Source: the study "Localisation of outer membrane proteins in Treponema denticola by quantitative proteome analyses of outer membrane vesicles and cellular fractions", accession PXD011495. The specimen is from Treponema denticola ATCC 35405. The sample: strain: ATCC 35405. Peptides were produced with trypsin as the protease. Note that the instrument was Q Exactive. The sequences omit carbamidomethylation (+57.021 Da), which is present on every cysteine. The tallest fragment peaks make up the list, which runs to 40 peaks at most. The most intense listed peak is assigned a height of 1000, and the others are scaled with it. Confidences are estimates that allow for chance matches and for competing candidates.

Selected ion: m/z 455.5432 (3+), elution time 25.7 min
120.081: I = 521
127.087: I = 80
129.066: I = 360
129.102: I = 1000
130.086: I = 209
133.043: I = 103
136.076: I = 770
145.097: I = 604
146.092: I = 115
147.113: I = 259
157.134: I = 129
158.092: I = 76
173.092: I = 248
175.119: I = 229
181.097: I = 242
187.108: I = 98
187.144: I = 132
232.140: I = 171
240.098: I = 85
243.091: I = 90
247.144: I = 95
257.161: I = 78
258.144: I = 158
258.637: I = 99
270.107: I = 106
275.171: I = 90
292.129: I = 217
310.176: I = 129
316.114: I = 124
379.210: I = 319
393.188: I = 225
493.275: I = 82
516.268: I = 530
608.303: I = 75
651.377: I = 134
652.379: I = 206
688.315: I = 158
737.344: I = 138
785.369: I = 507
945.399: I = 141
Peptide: KYQCPGDHFGR
ID confidence: confident
Modified residues: only the fixed ones | Mass error: -1.0 ppm | Explained intensity: 46% | Cleavages seen: 7 of 10 | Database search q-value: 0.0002 | Stretches of unproven order: K1-Q3, G6-D7
Assignments:
120.081: I = 521 (F immonium)
127.087: I = 80 (unknown)
129.066: I = 360 (unknown)
129.102: I = 1000 (unknown)
130.086: I = 209 (unknown)
133.043: I = 103 (C(cam) immonium)
136.076: I = 770 (Y immonium)
145.097: I = 604 (unknown)
146.092: I = 115 (unknown)
147.113: I = 259 (unknown)
157.134: I = 129 (unknown)
158.092: I = 76 (y_1-NH3)
173.092: I = 248 (unknown)
175.119: I = 229 (y_1)
181.097: I = 242 (unknown)
187.108: I = 98 (unknown)
187.144: I = 132 (unknown)
232.140: I = 171 (y_2)
240.098: I = 85 (unknown)
243.091: I = 90 (unknown)
247.144: I = 95 (unknown)
257.161: I = 78 (unknown)
258.144: I = 158 (unknown)
258.637: I = 99 (y_4(2+))
270.107: I = 106 (int PGD)
275.171: I = 90 (unknown)
292.129: I = 217 (int YQ)
310.176: I = 129 (unknown)
316.114: I = 124 (unknown)
379.210: I = 319 (y_3)
393.188: I = 225 (y_7(2+))
493.275: I = 82 (unknown)
516.268: I = 530 (y_4)
608.303: I = 75 (unknown)
651.377: I = 134 (unknown)
652.379: I = 206 (unknown)
688.315: I = 158 (y_6)
737.344: I = 138 (unknown)
785.369: I = 507 (y_7)
945.399: I = 141 (y_8)